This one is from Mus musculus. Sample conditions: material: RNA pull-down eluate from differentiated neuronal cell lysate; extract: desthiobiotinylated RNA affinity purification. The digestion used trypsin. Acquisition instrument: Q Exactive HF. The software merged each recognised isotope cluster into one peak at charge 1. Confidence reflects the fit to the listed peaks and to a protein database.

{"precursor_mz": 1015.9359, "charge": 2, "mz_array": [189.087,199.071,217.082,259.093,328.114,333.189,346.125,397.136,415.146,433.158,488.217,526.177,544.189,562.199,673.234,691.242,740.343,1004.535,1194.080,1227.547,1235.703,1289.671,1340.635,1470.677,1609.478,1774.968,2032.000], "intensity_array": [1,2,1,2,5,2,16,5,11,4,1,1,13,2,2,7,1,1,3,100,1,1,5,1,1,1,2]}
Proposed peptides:
  (ac)-SDTSEEIPNFEEMFASR (90%)
Theoretical neutral mass: 2029.8575 Da
Mass error: -0.1 ppm
Bonds covered: 7 of 16
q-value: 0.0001
Measured neutral mass: 2029.857 Da
Residues whose order the peaks leave open: S1-T3, P8-E11, E12-F14, A15-R17
Assigned peaks: internal TS (189.087); a2 (217.082); internal EE (259.093); b3-H2O (328.114); y3 (333.189); b3 (346.125); b4-H2O (415.146); b4 (433.158); internal PNFE (488.217); b5-H2O (544.189); b5 (562.199); b6-H2O (673.234); b6 (691.242); y6 (740.343); y10 (1227.547); y11 (1340.635)